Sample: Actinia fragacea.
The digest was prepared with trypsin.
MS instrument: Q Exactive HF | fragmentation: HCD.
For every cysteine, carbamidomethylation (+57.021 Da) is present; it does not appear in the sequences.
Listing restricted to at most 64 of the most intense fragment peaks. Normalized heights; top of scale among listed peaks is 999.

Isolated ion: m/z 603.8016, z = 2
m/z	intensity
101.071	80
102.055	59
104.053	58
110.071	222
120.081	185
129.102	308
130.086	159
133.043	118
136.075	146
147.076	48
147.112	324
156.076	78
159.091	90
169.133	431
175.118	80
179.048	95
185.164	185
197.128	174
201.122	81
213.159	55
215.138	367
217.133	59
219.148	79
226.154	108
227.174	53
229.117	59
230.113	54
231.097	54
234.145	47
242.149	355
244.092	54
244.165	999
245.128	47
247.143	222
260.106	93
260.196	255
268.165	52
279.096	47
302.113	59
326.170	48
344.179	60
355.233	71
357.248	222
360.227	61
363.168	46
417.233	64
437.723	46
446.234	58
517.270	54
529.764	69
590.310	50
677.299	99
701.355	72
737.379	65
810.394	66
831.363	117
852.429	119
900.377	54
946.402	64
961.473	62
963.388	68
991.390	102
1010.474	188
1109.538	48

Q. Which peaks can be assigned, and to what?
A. 147.112 y1, 234.145 y2, 1010.474 y9, 1109.538 y10, 197.128 b2, 268.165 b3, 810.394 b8, 129.102 y1-H2O, 130.086 y1-NH3, 169.133 a2, 102.055 immonium E, 136.075 immonium Y

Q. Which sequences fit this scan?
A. PVAEALDNYSK
Chance of being right: 95%
Alternatives: none
Apparently also in the isolation window: FPSHFTNDLK [z=2] - 245.128 b2, 260.196 y2, 590.310 y5, 737.379 y6, 946.402 b8, 961.473 y8